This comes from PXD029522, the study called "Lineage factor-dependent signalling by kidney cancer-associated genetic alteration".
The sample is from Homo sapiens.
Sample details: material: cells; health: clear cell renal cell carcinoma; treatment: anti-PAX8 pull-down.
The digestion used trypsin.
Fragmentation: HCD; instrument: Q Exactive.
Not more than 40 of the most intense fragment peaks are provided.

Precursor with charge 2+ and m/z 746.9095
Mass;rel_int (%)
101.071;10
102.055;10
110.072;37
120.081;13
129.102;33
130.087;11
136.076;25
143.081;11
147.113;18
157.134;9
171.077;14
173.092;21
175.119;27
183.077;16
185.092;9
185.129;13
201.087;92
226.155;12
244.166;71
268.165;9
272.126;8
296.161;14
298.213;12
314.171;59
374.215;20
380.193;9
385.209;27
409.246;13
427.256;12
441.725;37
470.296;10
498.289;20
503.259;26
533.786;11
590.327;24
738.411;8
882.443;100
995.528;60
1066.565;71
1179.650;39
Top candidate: EAILAIHK(+114.03)EAQR - probable, 90%
Modifications: glutarylation on K8 | Molecular formula: C65H109N19O21 | Calculated monoisotopic mass: 1491.8045 Da | Precursor mass error: -0.1 ppm | Explained intensity: 74% | Bonds covered: 8 of 11 | Protein: Alpha-actinin-4 (ACTN4, O43707) | Residues: 585-596 | Observed mass: 1491.804 Da
Peak annotations: 101.071: immonium Q, 102.055: a1, 110.072: immonium H, 157.134: int(AI-CO), 173.092: a2, 175.119: y1, 183.077: b2-H2O, 185.129: int(AI), 201.087: b2, 296.161: b3-H2O, 298.213: int(AIL), 314.171: b3, 374.215: y3, 380.193: int(HK(+114.03)), 409.246: b4-H2O, 427.256: b4, 441.725: y6 2+, 470.296: a5, 498.289: b5, 503.259: y4, 533.786: y8 2+, 590.327: y9 2+, 882.443: y6, 995.528: y7, 1066.565: y8, 1179.650: y9